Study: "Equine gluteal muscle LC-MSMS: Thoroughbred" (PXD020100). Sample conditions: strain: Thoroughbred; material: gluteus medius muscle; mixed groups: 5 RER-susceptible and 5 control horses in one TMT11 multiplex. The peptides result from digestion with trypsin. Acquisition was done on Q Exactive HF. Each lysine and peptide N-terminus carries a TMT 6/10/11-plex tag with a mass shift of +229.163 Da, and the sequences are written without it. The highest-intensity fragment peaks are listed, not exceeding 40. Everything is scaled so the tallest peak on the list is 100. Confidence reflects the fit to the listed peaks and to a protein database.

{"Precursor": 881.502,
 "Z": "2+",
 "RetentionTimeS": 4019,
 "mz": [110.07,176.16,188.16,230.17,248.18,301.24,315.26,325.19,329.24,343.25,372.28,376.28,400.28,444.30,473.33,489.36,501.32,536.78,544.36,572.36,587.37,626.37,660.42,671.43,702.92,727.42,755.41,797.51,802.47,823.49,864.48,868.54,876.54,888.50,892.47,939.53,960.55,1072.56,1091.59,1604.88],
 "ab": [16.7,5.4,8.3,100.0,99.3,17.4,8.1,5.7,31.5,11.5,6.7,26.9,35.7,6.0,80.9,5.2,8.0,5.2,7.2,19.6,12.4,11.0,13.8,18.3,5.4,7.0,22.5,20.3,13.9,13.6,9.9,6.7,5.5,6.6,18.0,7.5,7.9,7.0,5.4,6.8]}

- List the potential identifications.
  1. LTGAVMHYGNLK (99%)

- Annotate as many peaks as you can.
  110.07 (Imm-H); 230.17 (cleaved tag); 315.26 (a1); 343.25 (b1); 376.28 (y1); 444.30 (b2); 473.33 (a3); 489.36 (y2); 501.32 (b3); 544.36 (a4); 572.36 (b4); 660.42 (y4); 671.43 (b5); 802.47 (b6); 823.49 (y5); 939.53 (b7); 960.55 (y6); 1091.59 (y7)